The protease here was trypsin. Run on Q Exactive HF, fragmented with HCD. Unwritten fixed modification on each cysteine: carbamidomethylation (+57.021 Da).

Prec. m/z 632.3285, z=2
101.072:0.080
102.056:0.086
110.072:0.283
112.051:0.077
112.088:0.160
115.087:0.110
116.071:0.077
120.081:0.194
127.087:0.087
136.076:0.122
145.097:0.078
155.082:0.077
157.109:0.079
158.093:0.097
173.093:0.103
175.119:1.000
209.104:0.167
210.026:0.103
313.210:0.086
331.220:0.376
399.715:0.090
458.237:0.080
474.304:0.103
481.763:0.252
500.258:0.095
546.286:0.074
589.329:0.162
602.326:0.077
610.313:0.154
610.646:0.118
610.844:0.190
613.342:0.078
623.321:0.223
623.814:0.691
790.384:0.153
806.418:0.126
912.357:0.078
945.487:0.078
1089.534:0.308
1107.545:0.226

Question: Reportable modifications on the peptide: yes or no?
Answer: None.

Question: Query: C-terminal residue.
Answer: Arginine, symbol R.

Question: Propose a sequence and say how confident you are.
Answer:
1. RATEGFQIADR (99%)

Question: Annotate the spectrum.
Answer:
175.119  y1
602.326  y5
806.418  y7
1107.545  y10
458.237  b4
790.384  b7
1089.534  b10
157.109  y1-H2O
158.093  y1-NH3
623.321  precursor-H2O^2
623.814  precursor-NH3^2
145.097  internal AT-CO
155.082  internal AT-H2O
173.093  internal AT
101.072  immonium Q
102.056  immonium E
112.088  immonium R-NH3
120.081  immonium F

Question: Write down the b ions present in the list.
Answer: b4, b7 and b10.